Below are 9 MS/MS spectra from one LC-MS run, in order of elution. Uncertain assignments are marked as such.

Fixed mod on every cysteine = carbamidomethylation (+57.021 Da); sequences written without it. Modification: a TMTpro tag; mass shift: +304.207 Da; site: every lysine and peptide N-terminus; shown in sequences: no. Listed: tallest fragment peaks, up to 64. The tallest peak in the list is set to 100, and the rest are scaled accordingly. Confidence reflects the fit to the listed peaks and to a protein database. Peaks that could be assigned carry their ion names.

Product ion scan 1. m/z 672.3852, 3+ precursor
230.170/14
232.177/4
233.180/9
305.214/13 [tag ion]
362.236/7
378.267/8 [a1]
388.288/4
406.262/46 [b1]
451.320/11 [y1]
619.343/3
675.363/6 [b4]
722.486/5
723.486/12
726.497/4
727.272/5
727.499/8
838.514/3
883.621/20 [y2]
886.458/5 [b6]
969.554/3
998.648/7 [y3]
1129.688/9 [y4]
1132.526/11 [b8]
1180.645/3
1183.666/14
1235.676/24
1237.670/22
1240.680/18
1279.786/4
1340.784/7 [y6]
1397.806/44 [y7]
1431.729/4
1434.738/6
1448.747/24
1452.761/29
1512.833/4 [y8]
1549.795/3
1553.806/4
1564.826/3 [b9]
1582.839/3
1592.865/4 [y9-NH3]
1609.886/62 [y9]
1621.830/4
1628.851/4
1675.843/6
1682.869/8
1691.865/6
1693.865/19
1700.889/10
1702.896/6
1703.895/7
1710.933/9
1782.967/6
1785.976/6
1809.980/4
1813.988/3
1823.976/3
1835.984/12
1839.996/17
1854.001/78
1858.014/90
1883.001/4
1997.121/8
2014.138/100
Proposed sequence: TPN[Deamidated]GPNMDKK, probability 95%
Explained intensity: 29%; Protein's organism: Rattus norvegicus; Measured neutral mass: 2014.134 Da

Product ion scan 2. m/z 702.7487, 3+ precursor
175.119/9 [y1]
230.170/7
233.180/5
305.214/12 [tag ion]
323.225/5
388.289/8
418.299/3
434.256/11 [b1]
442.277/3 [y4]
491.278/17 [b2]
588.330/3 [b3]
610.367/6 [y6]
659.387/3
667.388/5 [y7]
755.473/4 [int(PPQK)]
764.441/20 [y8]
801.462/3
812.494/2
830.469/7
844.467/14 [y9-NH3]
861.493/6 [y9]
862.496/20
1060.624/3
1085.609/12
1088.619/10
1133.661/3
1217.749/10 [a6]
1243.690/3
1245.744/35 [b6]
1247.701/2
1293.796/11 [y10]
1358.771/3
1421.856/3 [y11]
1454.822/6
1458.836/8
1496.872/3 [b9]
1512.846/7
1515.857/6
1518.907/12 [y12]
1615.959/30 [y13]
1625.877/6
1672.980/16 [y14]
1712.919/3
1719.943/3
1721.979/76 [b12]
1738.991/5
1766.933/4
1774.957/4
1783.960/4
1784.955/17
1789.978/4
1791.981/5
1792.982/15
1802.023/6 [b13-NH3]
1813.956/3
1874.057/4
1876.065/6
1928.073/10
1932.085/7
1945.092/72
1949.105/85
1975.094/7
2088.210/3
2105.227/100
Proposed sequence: Q[Deamidated]GPPQKPPGPAGPIR, probability 99%
Explained intensity: 39%; Protein's organism: Rattus norvegicus; Measured neutral mass: 2105.224 Da

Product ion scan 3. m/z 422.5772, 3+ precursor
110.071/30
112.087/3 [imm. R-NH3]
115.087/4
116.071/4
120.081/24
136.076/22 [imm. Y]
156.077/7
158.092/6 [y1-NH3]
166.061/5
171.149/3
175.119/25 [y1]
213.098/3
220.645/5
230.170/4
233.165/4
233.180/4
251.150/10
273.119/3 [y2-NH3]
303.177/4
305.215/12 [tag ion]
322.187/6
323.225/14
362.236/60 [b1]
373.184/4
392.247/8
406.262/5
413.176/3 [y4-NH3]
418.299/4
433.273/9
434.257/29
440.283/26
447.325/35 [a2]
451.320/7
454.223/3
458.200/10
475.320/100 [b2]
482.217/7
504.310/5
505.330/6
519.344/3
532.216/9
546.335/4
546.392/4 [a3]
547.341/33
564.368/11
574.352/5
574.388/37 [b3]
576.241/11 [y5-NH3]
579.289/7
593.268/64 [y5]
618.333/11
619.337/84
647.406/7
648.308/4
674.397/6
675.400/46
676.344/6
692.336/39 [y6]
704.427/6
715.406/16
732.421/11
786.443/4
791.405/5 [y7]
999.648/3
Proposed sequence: GIVVYT[Dehydrated]GDR, probability 85%
Explained intensity: 45%; Protein's organism: Rattus norvegicus; Measured neutral mass: 1264.710 Da

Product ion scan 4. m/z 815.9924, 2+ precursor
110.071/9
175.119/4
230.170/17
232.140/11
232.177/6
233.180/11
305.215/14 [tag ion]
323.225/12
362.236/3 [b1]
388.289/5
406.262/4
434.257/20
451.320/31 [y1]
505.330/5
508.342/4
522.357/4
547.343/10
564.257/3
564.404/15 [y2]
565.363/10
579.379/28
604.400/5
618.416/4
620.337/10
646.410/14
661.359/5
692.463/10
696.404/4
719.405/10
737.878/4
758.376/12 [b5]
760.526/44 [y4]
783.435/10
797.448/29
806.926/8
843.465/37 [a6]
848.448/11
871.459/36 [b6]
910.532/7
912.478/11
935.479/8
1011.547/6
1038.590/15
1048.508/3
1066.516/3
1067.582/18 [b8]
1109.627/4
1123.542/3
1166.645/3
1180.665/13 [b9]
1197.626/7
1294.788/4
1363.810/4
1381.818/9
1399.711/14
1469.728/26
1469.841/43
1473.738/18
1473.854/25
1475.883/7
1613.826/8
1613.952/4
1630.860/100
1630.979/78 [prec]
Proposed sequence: GGQD[Dehydrated]NIPVLK, probability 85%
Explained intensity: 33%; Protein's organism: Rattus norvegicus; Measured neutral mass: 1629.970 Da

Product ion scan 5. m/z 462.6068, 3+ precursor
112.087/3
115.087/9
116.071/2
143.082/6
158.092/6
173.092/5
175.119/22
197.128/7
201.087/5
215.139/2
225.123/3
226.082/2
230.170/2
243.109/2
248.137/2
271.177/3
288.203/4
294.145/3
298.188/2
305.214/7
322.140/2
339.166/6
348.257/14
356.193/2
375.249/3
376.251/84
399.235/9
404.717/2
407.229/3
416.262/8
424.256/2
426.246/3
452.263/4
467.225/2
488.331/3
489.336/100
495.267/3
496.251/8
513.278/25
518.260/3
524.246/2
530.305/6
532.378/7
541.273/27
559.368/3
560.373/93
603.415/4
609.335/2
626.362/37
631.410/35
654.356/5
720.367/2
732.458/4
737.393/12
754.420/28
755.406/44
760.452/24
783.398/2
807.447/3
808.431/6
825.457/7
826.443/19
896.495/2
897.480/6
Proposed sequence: unassigned
Measured neutral mass: 1384.799 Da

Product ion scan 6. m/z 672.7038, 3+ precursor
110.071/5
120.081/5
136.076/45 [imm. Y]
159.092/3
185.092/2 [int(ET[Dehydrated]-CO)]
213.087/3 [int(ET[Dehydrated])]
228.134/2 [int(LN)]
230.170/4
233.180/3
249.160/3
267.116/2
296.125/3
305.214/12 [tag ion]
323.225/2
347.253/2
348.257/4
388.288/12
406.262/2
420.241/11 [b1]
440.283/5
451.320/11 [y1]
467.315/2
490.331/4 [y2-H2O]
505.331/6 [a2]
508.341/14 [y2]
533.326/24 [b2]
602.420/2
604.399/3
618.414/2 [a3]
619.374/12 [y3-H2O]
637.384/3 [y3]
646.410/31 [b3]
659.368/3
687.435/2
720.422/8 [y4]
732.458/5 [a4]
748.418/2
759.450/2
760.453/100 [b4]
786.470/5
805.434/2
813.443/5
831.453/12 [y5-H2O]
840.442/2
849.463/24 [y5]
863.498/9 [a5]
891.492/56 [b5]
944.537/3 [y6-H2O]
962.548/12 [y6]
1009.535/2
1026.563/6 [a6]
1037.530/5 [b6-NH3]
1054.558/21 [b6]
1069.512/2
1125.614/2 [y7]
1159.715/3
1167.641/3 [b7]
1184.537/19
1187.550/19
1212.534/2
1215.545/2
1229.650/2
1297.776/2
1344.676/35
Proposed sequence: DLLNMYIET[Dehydrated]EGK, probability 80%
Measured neutral mass: 2015.090 Da

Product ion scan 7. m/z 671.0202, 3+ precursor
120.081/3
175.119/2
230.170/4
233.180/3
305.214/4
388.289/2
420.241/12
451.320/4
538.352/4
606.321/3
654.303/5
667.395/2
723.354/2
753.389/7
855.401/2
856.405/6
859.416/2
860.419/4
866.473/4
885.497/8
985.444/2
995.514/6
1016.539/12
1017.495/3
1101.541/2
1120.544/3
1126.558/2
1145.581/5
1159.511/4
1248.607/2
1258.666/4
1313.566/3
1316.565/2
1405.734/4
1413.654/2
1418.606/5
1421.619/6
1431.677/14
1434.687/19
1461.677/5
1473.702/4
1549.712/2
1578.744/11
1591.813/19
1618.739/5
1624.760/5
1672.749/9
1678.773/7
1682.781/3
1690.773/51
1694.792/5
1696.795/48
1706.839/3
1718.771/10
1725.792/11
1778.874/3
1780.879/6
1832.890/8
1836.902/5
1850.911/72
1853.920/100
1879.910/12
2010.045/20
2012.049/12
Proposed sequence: unidentified
Measured neutral mass: 2010.039 Da

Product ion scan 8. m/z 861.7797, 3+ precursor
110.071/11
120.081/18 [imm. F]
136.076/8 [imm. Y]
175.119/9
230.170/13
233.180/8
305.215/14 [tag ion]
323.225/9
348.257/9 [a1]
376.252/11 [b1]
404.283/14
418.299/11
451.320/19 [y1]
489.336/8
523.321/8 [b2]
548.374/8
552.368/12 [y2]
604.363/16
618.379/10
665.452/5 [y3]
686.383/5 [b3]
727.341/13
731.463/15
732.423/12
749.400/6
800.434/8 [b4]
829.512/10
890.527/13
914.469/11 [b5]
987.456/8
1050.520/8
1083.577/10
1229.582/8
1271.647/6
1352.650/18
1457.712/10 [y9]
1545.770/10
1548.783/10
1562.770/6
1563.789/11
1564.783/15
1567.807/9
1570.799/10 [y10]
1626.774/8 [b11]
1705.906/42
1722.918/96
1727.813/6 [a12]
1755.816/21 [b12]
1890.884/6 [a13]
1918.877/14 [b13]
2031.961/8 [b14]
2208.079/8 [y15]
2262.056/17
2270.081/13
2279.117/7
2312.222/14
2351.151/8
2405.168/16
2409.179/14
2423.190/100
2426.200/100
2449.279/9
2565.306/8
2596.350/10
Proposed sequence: AFYNNVLGEYEEYITK and a sodium ion in place of a proton (+21.982 Da), position not fixed by the fragments, probability 90%
Protein's organism: Rattus norvegicus; Measured neutral mass: 2582.317 Da

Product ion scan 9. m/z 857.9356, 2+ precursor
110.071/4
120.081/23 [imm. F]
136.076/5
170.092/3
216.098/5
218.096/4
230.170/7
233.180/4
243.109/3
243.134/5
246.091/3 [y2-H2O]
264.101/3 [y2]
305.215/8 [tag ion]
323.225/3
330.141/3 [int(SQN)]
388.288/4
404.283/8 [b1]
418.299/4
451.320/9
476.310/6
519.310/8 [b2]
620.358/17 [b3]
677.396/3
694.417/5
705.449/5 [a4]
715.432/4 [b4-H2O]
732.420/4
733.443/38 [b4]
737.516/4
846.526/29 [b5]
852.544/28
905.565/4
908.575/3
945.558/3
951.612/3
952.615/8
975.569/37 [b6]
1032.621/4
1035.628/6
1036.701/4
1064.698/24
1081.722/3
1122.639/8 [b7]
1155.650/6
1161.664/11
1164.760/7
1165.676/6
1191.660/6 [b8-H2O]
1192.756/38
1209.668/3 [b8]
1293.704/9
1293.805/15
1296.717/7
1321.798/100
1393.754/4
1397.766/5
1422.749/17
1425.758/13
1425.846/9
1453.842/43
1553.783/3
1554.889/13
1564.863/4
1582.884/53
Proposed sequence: VDTILEFSQNMN, probability 99%
Explained intensity: 28%; Protein's organism: Rattus norvegicus; Measured neutral mass: 1713.857 Da

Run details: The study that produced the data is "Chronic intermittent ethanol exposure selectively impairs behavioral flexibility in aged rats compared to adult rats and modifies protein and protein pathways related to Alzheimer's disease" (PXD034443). The sample was obtained from Rattus norvegicus. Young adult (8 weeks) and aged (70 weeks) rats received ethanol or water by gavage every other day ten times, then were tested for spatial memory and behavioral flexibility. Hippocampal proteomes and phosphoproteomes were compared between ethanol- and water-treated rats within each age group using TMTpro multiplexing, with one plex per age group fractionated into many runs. The sample: material: hippocampus; time: aged (70 weeks old at start); tmt mix: ethanol gavage and water gavage rats; fraction: 4. The protease used was trypsin. Source instrument: Q Exactive HF.